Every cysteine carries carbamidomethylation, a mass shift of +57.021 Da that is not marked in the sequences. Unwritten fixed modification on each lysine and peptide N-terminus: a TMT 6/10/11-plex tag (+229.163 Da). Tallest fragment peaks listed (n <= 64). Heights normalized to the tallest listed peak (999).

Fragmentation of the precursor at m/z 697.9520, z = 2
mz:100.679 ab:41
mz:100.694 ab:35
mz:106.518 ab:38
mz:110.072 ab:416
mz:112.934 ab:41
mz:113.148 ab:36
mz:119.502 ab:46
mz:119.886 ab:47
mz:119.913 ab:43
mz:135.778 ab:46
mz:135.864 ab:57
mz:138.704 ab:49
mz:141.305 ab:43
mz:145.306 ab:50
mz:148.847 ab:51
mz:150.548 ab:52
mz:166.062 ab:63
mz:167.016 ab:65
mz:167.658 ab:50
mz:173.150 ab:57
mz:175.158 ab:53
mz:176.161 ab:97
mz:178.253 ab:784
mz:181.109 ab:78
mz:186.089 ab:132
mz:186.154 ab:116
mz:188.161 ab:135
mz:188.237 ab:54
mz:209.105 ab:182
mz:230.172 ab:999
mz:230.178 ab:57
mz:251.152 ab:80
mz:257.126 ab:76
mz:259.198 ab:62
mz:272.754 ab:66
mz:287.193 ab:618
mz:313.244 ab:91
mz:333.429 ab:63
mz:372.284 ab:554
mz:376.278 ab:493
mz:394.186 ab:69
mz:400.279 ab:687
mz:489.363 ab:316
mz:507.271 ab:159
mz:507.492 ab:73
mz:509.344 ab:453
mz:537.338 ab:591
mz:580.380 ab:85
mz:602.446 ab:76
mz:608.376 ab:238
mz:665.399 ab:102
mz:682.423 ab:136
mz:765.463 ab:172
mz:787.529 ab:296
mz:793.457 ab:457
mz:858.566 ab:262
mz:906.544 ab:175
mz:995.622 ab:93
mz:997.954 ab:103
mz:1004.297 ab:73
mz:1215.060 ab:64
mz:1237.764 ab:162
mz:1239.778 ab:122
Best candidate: GLHAGQIIK 0.99
Modifications: only the fixed ones
Intensity explained: 70%
Cleavages seen: 8 of 8
Taxon: Desulfitobacterium hafniense
Precursor neutral mass: 1393.889 Da
Order not shown by the fragments: none
Fragment assignments:
230.172  whole tag
400.279  b2
287.193  b1
537.338  b3
372.284  a2
376.278  y1
793.457  b6
509.344  a3
110.072  H immonium
489.363  y2
787.529  y5
858.566  y6
608.376  b4
209.105  int. HA
906.544  b7
765.463  a6
186.089  int. GQ
665.399  b5
995.622  y7
580.380  a4
251.152  int. LH
181.109  int. HA-CO
602.446  y3
257.126  int. AGQ
394.186  int. HAGQ
259.198  a1

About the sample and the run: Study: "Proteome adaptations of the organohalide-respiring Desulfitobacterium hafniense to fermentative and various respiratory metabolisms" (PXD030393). The material is from Desulfitobacterium hafniense DCB-2. Sample details: strain: DCB-2; material: cells; extract: OFF-Gel peptide fraction; fraction: 12. Digestion of the proteins employed trypsin. Mass spectrometer Orbitrap Fusion Lumos, fragmentation HCD.